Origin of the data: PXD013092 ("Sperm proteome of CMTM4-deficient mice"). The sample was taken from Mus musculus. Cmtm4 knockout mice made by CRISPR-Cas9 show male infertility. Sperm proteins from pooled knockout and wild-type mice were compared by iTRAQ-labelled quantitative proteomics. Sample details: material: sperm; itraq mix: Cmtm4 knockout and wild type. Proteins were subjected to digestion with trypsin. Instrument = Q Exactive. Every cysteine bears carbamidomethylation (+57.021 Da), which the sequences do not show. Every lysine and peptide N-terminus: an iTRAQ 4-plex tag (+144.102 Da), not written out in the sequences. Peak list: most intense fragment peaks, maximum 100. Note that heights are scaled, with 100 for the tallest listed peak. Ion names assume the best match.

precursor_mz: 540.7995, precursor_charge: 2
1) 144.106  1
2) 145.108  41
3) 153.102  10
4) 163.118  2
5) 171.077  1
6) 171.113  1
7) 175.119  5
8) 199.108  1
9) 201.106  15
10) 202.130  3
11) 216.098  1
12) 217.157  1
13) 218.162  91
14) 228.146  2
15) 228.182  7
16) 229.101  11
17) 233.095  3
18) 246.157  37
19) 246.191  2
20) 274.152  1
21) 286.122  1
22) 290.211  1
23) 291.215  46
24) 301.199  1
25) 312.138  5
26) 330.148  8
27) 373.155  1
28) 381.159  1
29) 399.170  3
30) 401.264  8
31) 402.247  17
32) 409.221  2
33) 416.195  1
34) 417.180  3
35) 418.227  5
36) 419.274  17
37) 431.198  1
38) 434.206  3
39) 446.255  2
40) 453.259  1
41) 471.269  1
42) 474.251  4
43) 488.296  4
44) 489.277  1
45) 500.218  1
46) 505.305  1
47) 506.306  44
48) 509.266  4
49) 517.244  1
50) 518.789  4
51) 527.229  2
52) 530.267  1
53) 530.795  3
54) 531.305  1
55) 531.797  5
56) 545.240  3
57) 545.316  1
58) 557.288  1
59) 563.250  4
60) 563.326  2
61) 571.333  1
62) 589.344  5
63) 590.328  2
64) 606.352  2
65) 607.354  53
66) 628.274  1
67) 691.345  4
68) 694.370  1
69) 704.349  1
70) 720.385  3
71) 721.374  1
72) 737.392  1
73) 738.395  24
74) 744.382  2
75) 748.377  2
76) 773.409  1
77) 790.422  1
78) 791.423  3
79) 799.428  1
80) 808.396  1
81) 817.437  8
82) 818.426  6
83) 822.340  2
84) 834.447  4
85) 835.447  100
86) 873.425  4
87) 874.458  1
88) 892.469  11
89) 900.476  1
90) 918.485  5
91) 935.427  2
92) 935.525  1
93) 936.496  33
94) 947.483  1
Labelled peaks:
* 835.447 = y(6)
* 218.162 = a(1)
* 607.354 = y(4)
* 291.215 = y(1)
* 506.306 = y(3)
* 145.108 = cleaved tag
* 246.157 = b(1)
* 738.395 = y(5)
* 402.247 = y(2)-NH3
* 419.274 = y(2)
* 201.106 = PM-CO internal
* 229.101 = PM internal
* 330.148 = PMT internal
* 817.437 = y(6)-H2O
* 401.264 = y(2)-H2O
* 818.426 = y(6)-NH3
* 531.797 = precursor-H2O²⁺
* 312.138 = PMT-H2O internal
* 589.344 = y(4)-H2O
* 418.227 = y(6)²⁺
* 488.296 = y(3)-H2O
* 474.251 = b(3)
* 545.240 = PMTSQ internal
* 417.180 = PMTS internal
* 720.385 = y(5)-H2O
* 233.095 = MT internal
* 409.221 = y(6)-H2O²⁺
* 590.328 = y(4)-NH3
* 446.255 = a(3)
* 721.374 = y(5)-NH3
* 489.277 = y(3)-NH3
* 557.288 = b(4)-H2O
* 216.098 = SQ internal
Assignment: TPMTSQK (99%)
Elemental formula: C40[13C]6H81N11[15N]2O14S; Explained intensity: 77%; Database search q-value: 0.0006; Protein match: Hydroxyacyl-coenzyme A dehydrogenase, mitochondrial (Hadh, Q61425); Protein's organism: Mus musculus; Order taken from the database: none